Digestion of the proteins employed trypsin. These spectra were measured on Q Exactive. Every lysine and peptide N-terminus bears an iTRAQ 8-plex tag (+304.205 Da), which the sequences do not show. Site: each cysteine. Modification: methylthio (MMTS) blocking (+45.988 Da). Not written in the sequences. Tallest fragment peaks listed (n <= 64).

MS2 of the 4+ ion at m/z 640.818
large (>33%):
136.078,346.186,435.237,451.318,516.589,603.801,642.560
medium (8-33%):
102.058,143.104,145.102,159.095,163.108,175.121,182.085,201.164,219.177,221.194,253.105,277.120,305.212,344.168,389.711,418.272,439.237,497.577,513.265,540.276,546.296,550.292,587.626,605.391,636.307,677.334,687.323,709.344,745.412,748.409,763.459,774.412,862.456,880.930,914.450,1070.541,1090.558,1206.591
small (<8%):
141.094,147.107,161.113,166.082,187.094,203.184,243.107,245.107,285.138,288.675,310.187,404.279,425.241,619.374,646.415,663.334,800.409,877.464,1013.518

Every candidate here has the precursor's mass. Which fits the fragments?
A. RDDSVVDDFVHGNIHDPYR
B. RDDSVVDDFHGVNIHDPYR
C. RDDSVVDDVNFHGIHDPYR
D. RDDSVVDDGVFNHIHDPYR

B
Compare the matched b and y ions: 18 for A, 22 for B, 16 for C and 16 for D.

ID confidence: secure
Fragment ions:
175.12 → y1 +R
435.24 → y3 +PY
687.32 → y5 +HD
344.17 → y5^2
800.41 → y6 +I
914.45 → y7 +N
1013.52 → y8 +V
1070.54 → y9 +G
288.68 → b2^2 +RD
346.19 → b3^2 +D
389.71 → b4^2 +S
877.46 → b5 +V
439.24 → b5^2
546.30 → b7^2 +VD
1206.59 → b8 +D
603.80 → b8^2
677.33 → b9^2 +F
497.58 → b10^3 +H
516.59 → b11^3 +G
880.93 → b13^2 +VN
587.63 → b13^3
709.34 → b16^3 +IHD
636.31 → parent-H2O^4
285.14 → int FH
136.08 → Imm-Y
305.21 → cleaved tag